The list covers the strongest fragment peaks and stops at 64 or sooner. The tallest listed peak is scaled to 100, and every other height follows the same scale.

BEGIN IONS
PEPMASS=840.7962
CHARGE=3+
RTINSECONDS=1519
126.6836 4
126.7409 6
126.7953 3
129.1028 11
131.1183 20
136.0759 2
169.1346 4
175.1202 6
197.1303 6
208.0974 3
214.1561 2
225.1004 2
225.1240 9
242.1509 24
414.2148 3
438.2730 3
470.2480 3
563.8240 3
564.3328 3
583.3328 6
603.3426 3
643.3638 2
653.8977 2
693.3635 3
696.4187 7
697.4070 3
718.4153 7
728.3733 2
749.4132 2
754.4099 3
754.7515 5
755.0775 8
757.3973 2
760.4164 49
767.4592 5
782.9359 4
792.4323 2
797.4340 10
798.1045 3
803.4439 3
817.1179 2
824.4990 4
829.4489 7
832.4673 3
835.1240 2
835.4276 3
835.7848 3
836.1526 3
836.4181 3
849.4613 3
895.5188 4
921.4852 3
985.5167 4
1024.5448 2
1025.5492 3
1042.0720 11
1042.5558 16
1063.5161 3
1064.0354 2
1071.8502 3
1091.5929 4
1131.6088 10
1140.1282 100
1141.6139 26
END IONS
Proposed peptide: LQPVLQFREQKEEQAILAHSR
Certainty: almost certain
Modifications: none; Calculated mass: 2519.3609 Da; Explained intensity: 57%; Bonds covered: 12 of 20; From protein: Flagellar FliJ protein (SAMN02745219_01583, A0A1M6FX53)
Annotation: 175.1202 y1 +R, 470.2480 y4 +AHS, 583.3328 y5 +L, 696.4187 y6 +I, 767.4592 y7 +A, 895.5188 y8 +Q, 1024.5448 y9 +E, 921.4852 y15++, 985.5167 y16++ +Q, 1042.0720 y17++ +L, 1091.5929 y18++ +V, 1140.1282 y19++ +P, 760.4164 y19+++, 242.1509 b2 +LQ, 438.2730 b4 +PV, 1131.6088 y19-NH3++, 225.1240 b2-NH3, 214.1561 a2, 835.1240 precursor-NH3+++, 169.1346 internal-PV-CO, 197.1303 internal-PV, 225.1004 internal-HS, 1025.5492 y9 13C

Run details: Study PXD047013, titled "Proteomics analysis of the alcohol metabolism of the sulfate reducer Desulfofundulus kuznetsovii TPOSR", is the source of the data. The sample was taken from Desulfofundulus sp. TPOSR. Recorded for this sample: strain: TPOSR (DSM 110707); genome: GCF_011393055.1; material: cells; treatment: lactate (20 mM) as electron donor; time: mid-exponential phase. The protease used was trypsin. The measurements used Orbitrap Exploris 480 as the mass spectrometer and HCD for fragmentation.